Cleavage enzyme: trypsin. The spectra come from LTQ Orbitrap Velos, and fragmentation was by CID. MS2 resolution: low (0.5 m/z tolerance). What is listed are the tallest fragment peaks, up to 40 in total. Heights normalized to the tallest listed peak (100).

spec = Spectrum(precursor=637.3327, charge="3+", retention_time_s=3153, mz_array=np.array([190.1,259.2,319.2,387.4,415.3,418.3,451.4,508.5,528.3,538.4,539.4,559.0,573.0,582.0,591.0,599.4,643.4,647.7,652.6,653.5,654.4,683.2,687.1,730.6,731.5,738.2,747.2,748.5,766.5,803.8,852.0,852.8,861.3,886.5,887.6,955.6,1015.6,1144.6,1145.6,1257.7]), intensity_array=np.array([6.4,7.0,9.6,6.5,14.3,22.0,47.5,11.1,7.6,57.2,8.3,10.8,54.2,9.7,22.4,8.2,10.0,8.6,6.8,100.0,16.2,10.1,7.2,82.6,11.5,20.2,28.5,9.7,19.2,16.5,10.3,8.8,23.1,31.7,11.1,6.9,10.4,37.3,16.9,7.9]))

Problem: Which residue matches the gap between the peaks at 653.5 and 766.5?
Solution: A residue mass of 113.1, that of leucine or isoleucine (L/I), matches the observed gap of 113.0.

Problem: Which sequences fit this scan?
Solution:
- [Acetyl]-M[Oxidation]EVQALREELDSK[iTRAQ8plex]	99%

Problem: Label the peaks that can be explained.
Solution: 653.5 [y_3], 730.6 [b_12++], 538.4 [y_2], 573.0 [b_9++], 451.4 [y_1], 1144.6 [b_9], 886.5 [b_7], 747.2 [y_10++], 861.3 [y_12++], 591.0 [y_7++], 418.3 [b_3], 738.2 [y_10-H2O++], 766.5 [y_4], 1145.6 [b_9 M+1], 654.4 [y_3 M+1], 887.6 [b_7 M+1], 508.5 [b_8++], 1015.6 [b_8], 852.0 [y_12-H2O++], 683.2 [y_9++], 748.5 [y_4-H2O], 582.0 [y_7-H2O++], 319.2 [b_2], 647.7 [y_8++], 539.4 [y_2 M+1], 599.4 [b_5-H2O], 1257.7 [b_10], 528.3 [b_4-H2O], 687.1 [b_11++], 190.1 [b_1]

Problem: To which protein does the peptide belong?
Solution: Vacuolar ATPase assembly protein VMA22 (Ccdc115, F7FFC1, Rattus norvegicus), residues 1 to 13.